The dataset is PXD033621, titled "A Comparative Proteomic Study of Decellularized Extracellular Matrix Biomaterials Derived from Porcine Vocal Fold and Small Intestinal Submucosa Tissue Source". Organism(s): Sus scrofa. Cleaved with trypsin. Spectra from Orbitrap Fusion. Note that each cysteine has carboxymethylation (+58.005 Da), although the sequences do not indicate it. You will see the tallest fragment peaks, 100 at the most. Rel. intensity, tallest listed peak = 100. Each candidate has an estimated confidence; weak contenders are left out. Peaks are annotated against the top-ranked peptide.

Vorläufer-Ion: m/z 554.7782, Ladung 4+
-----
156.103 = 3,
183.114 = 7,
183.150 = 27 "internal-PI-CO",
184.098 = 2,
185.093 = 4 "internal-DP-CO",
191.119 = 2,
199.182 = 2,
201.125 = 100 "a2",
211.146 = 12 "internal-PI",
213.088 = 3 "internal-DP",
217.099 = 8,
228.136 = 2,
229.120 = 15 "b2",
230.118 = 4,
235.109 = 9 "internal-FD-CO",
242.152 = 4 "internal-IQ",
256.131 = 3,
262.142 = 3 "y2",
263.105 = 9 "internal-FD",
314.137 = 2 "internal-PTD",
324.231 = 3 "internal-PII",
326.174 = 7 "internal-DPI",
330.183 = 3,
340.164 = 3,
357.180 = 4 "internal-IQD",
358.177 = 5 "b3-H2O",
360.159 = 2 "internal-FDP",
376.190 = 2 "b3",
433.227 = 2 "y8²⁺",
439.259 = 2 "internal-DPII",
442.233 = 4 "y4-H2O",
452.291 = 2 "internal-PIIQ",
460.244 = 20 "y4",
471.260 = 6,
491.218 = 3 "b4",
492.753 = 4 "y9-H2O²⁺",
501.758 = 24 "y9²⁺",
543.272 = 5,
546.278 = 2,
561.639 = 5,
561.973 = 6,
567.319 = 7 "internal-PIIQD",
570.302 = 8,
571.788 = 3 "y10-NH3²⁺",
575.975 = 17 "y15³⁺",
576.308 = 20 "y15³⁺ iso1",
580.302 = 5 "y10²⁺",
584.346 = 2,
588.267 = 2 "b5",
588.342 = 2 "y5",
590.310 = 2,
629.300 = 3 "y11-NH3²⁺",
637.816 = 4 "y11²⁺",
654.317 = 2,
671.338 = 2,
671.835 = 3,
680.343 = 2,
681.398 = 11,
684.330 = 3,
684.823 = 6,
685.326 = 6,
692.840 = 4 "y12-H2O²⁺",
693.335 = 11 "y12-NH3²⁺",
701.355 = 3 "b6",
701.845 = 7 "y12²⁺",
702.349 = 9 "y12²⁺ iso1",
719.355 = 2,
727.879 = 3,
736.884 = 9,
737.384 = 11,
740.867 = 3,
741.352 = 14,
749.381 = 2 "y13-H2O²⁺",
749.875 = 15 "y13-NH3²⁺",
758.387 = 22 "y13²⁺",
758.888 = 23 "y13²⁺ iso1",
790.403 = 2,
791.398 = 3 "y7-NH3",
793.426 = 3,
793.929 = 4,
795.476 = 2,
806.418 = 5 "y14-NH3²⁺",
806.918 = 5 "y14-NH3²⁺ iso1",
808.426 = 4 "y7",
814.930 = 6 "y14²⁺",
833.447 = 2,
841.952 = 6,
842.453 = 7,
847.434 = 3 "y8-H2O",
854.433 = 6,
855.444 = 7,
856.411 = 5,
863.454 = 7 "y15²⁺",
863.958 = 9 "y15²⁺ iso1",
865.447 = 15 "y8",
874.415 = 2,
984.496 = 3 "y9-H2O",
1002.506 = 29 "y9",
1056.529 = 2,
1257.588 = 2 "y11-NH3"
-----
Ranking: {"DLFDPIIQDR(+0.98)HGGYKPTDK": "strong"}
PTMs: citrullination on R10; Precursor mass error: -3.3 ppm; Matched intensity: 72%; Taxon: Sus scrofa; Observed mass: 2215.084 Da; Residues whose order the peaks leave open: D1-L2, G13-Y14, P16-T17, D18-K19